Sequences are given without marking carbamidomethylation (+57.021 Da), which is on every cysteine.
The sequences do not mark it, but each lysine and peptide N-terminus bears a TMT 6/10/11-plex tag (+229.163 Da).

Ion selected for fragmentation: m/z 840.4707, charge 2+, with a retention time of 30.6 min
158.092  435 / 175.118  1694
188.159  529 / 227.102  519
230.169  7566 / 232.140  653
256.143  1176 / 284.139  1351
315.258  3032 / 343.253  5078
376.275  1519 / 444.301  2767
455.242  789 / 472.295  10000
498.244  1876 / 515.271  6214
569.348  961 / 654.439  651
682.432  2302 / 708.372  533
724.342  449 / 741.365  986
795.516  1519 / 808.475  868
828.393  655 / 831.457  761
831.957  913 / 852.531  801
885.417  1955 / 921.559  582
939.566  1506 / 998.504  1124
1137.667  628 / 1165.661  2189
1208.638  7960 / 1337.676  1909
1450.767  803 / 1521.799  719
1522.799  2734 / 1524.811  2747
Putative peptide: LEPLLGSPEPWGR
P(correct): 0.99
Modifications: only the fixed ones
Elemental formula: C75[13C]4H123N18[15N]O21
Precursor mass error: +1.4 ppm
Cleavages seen: 10 of 12
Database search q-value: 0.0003
From protein: Importin 4 (IPO4, A0A8V0XBM8)
Position in protein: 376-388
Order not fixed by the main ion series: P8-E9, P10-W11
Fragment ions:
  175.118 y1+
  232.140 y2+
  515.271 y4+
  741.365 y6+
  828.393 y7+
  885.417 y8+
  998.504 y9+
  1208.638 y11+
  1337.676 y12+
  343.253 b1+
  472.295 b2+
  569.348 b3+
  682.432 b4+
  795.516 b5+
  852.531 b6+
  939.566 b7+
  1165.661 b9+
  158.092 y1-NH3+
  498.244 y4-NH3+
  724.342 y6-NH3+
  921.559 b7-H2O+
  315.258 a1+
  444.301 a2+
  654.439 a4+
  1137.667 a9+
  831.457 p-H2O++
  831.957 p-NH3++
  227.102 internal EP
  256.143 internal PW-CO
  284.139 internal PW
  230.169 intact tag

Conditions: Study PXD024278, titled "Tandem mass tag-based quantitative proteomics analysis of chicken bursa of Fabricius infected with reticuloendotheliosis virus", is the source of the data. The origin of the sample is Gallus gallus. Sample details: strain: specific-pathogen-free chicken; material: bursa of Fabricius; fraction: 5. Digest: trypsin. MS instrument: Q Exactive Plus | fragmentation: HCD.